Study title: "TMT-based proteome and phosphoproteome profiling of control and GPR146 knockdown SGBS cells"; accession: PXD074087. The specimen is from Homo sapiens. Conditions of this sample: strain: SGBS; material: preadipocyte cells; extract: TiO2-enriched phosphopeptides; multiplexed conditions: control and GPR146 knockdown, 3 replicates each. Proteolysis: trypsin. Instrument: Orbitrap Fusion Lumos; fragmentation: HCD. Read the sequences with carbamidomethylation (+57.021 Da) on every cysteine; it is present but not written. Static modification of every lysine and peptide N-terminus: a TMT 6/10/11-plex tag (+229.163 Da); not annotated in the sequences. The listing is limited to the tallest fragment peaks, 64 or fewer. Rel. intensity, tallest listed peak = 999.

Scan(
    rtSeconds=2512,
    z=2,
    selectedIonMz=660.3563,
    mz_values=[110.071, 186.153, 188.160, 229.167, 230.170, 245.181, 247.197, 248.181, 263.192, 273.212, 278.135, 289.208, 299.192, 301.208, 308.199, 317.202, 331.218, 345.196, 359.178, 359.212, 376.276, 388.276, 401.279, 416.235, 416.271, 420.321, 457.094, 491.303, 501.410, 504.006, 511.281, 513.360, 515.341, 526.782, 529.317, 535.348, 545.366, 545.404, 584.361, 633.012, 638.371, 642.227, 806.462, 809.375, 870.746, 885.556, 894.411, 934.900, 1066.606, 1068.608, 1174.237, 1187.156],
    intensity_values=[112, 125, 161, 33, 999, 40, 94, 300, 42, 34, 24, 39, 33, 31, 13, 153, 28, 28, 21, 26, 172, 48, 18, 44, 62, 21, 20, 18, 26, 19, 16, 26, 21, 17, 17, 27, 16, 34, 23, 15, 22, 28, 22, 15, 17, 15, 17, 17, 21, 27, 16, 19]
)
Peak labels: y1 +K 376.28, y2 +D 491.30, y3 +F 638.37, b1 +S 317.20, b2 +V 416.27, b3 +V 515.34, y5-H3PO4 806.46, b4-H3PO4 584.36, a1 289.21, a2 388.28, cleaved tag 230.17
Sequence: SVVS[+79.9663]FDK (confidence 99%)
PTMs: phosphorylation on S4; Elemental formula: C51[13C]8H97N10[15N]2O19P; Theoretical neutral mass: 1318.6940 Da; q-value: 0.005; Source protein: Scaffold attachment factor B1 (SAFB, Q15424); Species: Homo sapiens; Observed mass: 1318.698 Da